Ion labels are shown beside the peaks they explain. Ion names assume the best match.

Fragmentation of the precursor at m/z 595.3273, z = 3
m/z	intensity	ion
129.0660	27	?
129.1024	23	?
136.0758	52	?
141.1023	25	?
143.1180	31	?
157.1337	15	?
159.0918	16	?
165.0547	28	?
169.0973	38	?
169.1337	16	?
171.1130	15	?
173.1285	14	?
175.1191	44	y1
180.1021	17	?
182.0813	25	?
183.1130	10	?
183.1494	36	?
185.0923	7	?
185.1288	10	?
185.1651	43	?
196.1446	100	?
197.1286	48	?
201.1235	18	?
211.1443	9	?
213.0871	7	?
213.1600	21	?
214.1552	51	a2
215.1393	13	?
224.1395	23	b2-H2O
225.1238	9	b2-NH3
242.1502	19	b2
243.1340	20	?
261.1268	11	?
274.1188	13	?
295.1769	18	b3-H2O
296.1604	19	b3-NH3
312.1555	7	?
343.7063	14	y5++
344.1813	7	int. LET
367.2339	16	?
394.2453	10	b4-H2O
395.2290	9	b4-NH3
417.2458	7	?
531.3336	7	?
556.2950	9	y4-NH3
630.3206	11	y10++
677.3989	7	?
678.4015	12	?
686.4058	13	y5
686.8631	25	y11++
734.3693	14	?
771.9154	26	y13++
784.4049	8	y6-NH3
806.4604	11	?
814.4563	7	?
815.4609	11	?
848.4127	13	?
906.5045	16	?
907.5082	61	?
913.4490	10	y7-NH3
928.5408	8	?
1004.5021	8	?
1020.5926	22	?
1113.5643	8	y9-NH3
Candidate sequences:
1. QIAVLETVEDIQNRR 0.90
Theoretical neutral mass: 1782.9588 Da
Error: +0.7 ppm
Intensity explained: 26%
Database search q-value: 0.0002
Neutral mass: 1782.960 Da

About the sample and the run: Protein cleavage by trypsin. The experiment used Q Exactive as its mass spectrometer.